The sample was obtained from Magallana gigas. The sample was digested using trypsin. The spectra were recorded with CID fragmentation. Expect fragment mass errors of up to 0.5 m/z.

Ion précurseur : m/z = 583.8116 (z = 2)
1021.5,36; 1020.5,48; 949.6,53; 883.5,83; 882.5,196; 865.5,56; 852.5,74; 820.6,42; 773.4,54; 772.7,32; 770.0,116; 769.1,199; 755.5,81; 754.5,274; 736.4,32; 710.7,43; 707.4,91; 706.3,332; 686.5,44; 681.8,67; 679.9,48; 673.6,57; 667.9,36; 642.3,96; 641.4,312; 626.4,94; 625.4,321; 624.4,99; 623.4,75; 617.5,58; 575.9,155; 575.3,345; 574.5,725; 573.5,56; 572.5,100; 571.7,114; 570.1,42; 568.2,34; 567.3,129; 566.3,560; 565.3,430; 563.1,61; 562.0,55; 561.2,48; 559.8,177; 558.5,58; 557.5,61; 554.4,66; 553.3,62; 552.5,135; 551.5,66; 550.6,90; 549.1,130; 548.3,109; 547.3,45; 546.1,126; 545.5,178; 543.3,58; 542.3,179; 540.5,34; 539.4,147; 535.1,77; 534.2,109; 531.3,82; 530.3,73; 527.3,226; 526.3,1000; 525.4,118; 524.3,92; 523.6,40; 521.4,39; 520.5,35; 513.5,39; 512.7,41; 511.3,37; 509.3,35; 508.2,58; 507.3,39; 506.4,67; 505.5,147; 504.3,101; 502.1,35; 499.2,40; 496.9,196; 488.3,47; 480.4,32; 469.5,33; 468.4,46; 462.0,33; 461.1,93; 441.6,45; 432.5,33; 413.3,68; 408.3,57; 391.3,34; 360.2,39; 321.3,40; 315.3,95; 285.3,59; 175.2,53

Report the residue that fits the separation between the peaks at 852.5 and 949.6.
gap=97.1; residue=proline (P); residue mass=97.1

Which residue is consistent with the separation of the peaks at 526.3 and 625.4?
Peak-to-peak difference 99.1; matches valine (V), residue mass 99.1.

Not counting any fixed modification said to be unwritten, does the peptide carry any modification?
No, none to report.

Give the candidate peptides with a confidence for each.
VGQQEVPNPAK - very high

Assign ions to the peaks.
315.3 y_3+; 526.3 y_5+; 625.4 y_6+; 754.5 y_7+; 882.5 y_8+; 285.3 b_3+; 413.3 b_4+; 542.3 b_5+; 641.4 b_6+; 852.5 b_8+; 949.6 b_9+; 1020.5 b_10+; 736.4 y_7-H2O+; 865.5 y_8-NH3+; 524.3 b_5-H2O+; 623.4 b_6-H2O+; 624.4 b_6-NH3+; 574.5 precursor-H2O++; 527.3 y_5+ M+1; 543.3 b_5+ M+1; 626.4 y_6+ M+1; 642.3 b_6+ M+1; 755.5 y_7+ M+1; 883.5 y_8+ M+1; 1021.5 b_10+ M+1

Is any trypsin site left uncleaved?
Zero missed sites.

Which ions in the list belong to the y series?
y3, y5, y6, y7 and y8.

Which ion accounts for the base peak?
m/z 526.3 is identified as y_5+, representing the last 5 residues (PNPAK), charge 1+.